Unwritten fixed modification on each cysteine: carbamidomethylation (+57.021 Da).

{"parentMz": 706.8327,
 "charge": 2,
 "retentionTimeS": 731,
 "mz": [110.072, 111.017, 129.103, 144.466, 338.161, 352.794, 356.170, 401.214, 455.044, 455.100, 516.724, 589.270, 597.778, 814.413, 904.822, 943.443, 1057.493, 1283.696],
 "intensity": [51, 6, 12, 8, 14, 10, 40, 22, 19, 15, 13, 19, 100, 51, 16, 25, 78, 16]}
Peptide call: AFHNEAQ[Deamidated]VNPER (possible); alternatively AFHNEAQVN[Deamidated]PER (unlikely)
Positional isomers that this scan does not fully resolve.
Source protein: T-complex protein 1 subunit alpha (TCP1, P17987)
Protein positions: 469-480
Annotation, assuming the first: {"y3 +PER": 401.214, "y7": 814.413, "y8 +E": 943.443, "y9 +N": 1057.493, "y10++ +H": 597.778, "b3 +AFH": 356.170, "y10-NH3++": 589.270, "b3-H2O": 338.161, "imm. H": 110.072}

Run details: The material is from Homo sapiens. The digesting enzyme was trypsin. Fragmentation: HCD.